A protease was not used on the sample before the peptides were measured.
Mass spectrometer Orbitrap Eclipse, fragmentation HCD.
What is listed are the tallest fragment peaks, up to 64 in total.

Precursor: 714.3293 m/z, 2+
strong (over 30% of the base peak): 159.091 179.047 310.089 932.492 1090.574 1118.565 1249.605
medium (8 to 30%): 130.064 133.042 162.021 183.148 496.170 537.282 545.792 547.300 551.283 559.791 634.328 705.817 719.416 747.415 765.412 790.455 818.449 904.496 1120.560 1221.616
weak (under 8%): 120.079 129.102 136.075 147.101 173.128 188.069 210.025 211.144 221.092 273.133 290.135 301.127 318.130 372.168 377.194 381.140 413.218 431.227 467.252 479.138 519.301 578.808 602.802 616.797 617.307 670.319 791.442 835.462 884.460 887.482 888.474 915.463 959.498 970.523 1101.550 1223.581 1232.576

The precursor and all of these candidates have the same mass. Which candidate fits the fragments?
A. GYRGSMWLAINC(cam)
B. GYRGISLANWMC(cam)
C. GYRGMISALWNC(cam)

(B)
b and y ions matched in the spectrum: 4 for A, 13 for B and 4 for C.

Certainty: near certain, 99%
Assignments: 133.042: imm. C(cam), 136.075: imm. Y, 159.091: imm. W, 179.047: y1, 221.092: b2, 273.133: int(NW-CO), 301.127: int(NW), 310.089: y2, 372.168: int(ANW), 377.194: b3, 496.170: y3, 519.301: a5, 547.300: b5, 551.283: b10-NH3++, 559.791: b10++, 616.797: b11-NH3++, 617.307: b6-NH3, 634.328: b6, 705.817: parent-NH3++, 719.416: a7, 747.415: b7, 790.455: a8, 818.449: b8, 904.496: a9, 915.463: b9-NH3, 932.492: b9, 1090.574: a10, 1101.550: b10-NH3, 1118.565: b10, 1221.616: a11, 1232.576: b11-NH3, 1249.605: b11